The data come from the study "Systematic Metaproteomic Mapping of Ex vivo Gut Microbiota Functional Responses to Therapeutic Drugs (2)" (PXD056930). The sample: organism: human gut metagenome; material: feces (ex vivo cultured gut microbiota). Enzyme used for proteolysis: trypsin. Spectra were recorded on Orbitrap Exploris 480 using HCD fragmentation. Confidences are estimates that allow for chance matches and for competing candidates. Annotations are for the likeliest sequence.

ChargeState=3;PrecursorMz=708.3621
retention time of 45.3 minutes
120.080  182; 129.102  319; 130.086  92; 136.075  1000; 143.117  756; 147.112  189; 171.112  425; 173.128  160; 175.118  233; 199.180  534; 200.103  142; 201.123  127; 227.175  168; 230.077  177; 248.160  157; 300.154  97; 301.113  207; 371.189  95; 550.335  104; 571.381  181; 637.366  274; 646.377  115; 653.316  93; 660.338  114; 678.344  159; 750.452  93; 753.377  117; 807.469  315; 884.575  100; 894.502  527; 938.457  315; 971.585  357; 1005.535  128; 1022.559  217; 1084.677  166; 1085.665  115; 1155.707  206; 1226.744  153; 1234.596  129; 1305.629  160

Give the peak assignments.
immonium Y = 136.075, y8 = 894.502, b8 = 938.457, y7 = 807.469, y5 = 637.366, y1 = 175.118, y9 = 1022.559, immonium F = 120.080, b6 = 678.344, y9-NH3 = 1005.535, b6-H2O = 660.338, y4 = 550.335, y6 = 750.452

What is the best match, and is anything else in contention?
KVDFTSPYYQSGLSYLVR (confidence 99%)
Probably mixed in: LLDNAAADLAAISGQKPLITK, 3+, precursor 708.40. Ions: y1 = 147.112, b2 = 227.175, y2 = 248.160, y5 = 571.381, y9 = 971.585, y11 = 1155.707, y12 = 1226.744